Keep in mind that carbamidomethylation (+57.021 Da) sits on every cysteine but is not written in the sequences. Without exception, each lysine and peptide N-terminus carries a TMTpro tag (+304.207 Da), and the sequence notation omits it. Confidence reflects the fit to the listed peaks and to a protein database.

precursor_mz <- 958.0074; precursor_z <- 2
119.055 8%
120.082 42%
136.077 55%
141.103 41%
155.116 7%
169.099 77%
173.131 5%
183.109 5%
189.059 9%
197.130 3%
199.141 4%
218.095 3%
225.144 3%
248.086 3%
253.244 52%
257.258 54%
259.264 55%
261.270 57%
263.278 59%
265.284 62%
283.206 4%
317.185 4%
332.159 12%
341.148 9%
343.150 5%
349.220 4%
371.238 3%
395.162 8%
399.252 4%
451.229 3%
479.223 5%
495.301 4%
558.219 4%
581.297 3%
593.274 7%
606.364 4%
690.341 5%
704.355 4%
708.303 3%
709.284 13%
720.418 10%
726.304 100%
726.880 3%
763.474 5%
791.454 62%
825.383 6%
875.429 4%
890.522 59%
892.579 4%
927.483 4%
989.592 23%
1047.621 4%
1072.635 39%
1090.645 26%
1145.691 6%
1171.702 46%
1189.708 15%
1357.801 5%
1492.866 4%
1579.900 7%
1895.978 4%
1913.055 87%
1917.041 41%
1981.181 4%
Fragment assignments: 726.304 is y6; 791.454 is b5; 890.522 is b6; 136.077 is imm(Y); 1171.702 is b9-H2O; 120.082 is imm(F); 1072.635 is b8-H2O; 1090.645 is b8; 989.592 is b7; 1189.708 is b9; 709.284 is y6-NH3; 332.159 is int. PAY; 720.418 is b4; 395.162 is y3; 593.274 is int. PAYFN; 825.383 is y7; 1357.801 is b11; 558.219 is y4; 197.130 is int. VP; 708.303 is y6-H2O; 248.086 is y2
Likeliest peptide: TVTNAVVTVPAYFND
Estimated probability: 99%
Mods: only the fixed ones
Molecular formula: C81[13C]7H136N18[15N]2O27
Error: -3.0 ppm
Measured neutral mass: 1914.000 Da
Residues the ladder does not order: T1-N4, P10-A11, N14-D15

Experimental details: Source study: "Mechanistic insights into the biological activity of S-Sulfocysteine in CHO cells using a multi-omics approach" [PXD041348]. The sample comes from Cricetulus griseus. Conditions of this sample: run type: fraction series; strain: CHO-K1 GS; material: cells; extract: tryptic peptides, high pH reversed-phase fraction; fraction: fraction 3. Digestion enzyme: trypsin. The mass spectrometer was timsTOF Pro.